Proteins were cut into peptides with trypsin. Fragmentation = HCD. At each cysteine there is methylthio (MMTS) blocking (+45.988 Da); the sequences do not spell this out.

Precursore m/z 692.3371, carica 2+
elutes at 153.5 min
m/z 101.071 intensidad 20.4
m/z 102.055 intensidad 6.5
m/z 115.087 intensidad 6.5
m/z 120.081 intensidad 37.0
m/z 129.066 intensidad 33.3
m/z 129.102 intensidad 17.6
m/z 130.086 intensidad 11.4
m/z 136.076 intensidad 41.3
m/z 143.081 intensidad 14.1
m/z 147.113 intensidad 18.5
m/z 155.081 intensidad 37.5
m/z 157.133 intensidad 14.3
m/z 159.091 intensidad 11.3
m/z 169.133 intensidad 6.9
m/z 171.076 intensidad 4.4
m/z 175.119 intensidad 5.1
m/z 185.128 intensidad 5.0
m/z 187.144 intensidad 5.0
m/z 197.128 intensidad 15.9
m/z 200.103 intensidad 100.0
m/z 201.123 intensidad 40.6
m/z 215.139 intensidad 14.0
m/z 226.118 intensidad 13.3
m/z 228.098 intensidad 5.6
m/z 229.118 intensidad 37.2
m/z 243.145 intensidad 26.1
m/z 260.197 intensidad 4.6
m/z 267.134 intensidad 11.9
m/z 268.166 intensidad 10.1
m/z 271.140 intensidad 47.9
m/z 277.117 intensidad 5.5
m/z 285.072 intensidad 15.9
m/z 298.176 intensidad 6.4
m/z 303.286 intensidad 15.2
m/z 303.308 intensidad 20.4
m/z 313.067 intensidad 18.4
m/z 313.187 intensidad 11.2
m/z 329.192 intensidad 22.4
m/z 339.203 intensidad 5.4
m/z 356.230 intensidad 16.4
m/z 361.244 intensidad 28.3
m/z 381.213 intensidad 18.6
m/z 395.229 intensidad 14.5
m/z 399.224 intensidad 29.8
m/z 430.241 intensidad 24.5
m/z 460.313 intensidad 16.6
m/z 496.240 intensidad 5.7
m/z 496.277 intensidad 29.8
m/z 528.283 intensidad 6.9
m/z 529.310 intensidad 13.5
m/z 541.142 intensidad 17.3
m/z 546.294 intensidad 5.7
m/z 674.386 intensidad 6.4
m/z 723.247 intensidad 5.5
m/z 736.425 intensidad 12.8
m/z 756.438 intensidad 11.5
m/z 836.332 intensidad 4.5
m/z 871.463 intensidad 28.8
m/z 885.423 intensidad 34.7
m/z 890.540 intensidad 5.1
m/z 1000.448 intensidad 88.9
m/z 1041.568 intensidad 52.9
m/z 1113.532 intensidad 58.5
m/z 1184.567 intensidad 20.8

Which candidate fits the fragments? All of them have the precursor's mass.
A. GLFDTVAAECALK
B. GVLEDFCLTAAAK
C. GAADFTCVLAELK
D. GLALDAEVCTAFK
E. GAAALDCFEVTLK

Option: E; peptide: GAAALDCFEVTLK.

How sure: confident
What each peak is: a(2) 101.07 | imm(E) 102.06 | AA-CO internal 115.09 | imm(F) 120.08 | b(2) 129.07 | y(1)-H2O 129.10 | y(1)-NH3 130.09 | AA internal 143.08 | y(1) 147.11 | AL-CO internal 157.13 | AL internal 185.13 | TL-CO internal 187.14 | TL-H2O internal 197.13 | b(3) 200.10 | VT internal 201.12 | TL internal 215.14 | LD internal 229.12 | a(4) 243.15 | y(2) 260.20 | b(4) 271.14 | FE internal 277.12 | y(3) 361.24 | y(4) 460.31 | DCFE internal 541.14 | y(6) 736.43 | y(7) 885.42 | y(8) 1000.45 | y(9) 1113.53 | y(10) 1184.57